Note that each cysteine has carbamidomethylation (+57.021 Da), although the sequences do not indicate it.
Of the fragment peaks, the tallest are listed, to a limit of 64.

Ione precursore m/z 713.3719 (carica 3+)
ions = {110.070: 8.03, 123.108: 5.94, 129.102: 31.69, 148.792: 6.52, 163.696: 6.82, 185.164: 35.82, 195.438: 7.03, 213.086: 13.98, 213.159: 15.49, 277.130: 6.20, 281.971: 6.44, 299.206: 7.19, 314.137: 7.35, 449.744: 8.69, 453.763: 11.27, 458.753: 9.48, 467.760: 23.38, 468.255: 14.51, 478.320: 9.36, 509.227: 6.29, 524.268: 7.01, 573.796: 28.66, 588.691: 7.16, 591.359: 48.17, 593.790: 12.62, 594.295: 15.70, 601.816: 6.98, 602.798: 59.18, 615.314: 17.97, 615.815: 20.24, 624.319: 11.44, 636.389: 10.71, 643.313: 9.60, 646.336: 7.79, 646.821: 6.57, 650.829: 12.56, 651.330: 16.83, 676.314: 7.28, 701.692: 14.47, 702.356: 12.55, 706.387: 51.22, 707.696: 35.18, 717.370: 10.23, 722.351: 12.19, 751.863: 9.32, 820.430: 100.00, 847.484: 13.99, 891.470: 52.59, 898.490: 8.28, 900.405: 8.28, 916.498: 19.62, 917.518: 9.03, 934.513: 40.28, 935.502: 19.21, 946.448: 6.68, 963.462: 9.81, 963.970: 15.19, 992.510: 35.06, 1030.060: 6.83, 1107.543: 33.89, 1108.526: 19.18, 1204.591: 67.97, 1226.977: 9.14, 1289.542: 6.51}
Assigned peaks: 820.430: y7, 1204.591: y11, 602.798: y11++, 891.470: y8, 706.387: y6, 591.359: y5, 934.513: b9, 185.164: a2, 707.696: parent-NH3+++, 992.510: y9, 1107.543: y10, 573.796: b11++, 467.760: b9++, 615.815: b12-NH3++, 916.498: b9-H2O, 615.314: b12-H2O++, 651.330: b13-NH3++, 594.295: y11-NH3++, 213.159: b2, 963.970: y18++ 13C, 847.484: b8, 213.086: PD internal, 593.790: y11-H2O++, 650.829: b13-H2O++, 624.319: b12++, 636.389: b6, 963.462: y18++, 458.753: b9-H2O++, 478.320: b4, 751.863: y14++, 110.070: imm(H), 314.137: PDT internal
Peptide candidates:
* VLKHTGPNSPDTANDGFVRL 99%
Error: +1.1 ppm; Explained intensity: 73%

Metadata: The sample originates from Homo sapiens. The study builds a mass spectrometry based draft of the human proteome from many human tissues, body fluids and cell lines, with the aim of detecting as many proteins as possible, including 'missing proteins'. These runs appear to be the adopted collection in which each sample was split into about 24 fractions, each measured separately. Frag. method: HCD.